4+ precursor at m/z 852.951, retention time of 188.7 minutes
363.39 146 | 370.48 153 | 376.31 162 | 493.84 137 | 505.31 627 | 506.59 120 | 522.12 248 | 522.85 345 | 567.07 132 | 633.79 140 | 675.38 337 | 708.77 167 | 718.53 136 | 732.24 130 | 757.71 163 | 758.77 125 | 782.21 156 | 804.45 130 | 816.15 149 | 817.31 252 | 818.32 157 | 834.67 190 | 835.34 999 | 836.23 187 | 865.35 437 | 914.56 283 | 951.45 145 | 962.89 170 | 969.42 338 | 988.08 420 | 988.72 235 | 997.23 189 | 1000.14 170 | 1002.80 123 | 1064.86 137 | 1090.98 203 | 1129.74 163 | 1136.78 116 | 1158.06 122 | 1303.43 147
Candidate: [TMT6plex]-VANAAC[Carbamidomethyl]VAGIQMVDVVFSTLDDVEGLEK[TMT6plex]
Match probability: 90%
Modified residues: a TMT 6/10/11-plex tag on the N-terminus, carbamidomethylation on C6 and a TMT 6/10/11-plex tag on K28; Bond coverage: 7 of 27; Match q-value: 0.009; Protein: Citrate lyase alpha chain (PAPYR_9652, A0ABQ8U7X2); Position in protein: 874-901; Taxon: Paratrimastix pyriformis
Identified fragments: 376.31: y1, 505.31: y2, 675.38: y4, 804.45: y5, 865.35: b15(2+), 914.56: b16(2+), 988.08: b17(2+), 1303.43: b23(2+), 969.42: b8-17, 1129.74: b20-18(2+)

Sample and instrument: Organism: Paratrimastix pyriformis. Sample details: material: cells; tmt channels: differential centrifugation subcellular fractions (LOPIT). Digest: trypsin. Mass spectrometer: Orbitrap Fusion. Fragmentation method: CID. Low-resolution MS/MS; allow 0.5 m/z on fragment masses.